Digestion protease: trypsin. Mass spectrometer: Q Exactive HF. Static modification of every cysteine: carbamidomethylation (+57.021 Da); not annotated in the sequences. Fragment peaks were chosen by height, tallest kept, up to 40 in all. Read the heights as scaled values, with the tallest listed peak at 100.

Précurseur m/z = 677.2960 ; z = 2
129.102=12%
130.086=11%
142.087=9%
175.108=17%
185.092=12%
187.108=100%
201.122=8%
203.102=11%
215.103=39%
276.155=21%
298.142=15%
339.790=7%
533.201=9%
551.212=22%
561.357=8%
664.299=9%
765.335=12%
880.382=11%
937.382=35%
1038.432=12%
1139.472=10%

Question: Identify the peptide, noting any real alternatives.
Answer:
* DVTTGDTLCDEK (almost certain, 99%)

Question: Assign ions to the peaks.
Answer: 129.102: y1-H2O; 130.086: y1-NH3; 175.108: internal-TT-CO; 185.092: internal-TT-H2O; 187.108: a2; 201.122: internal-VT; 203.102: internal-TT; 215.103: b2; 276.155: y2; 298.142: b3-H2O; 533.201: y4-H2O; 551.212: y4; 664.299: y5; 765.335: y6; 880.382: y7; 937.382: y8; 1038.432: y9; 1139.472: y10

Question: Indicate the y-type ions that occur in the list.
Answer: y2, y4, y5, y6, y7, y8, y9 and y10.

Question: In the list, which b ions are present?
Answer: b2.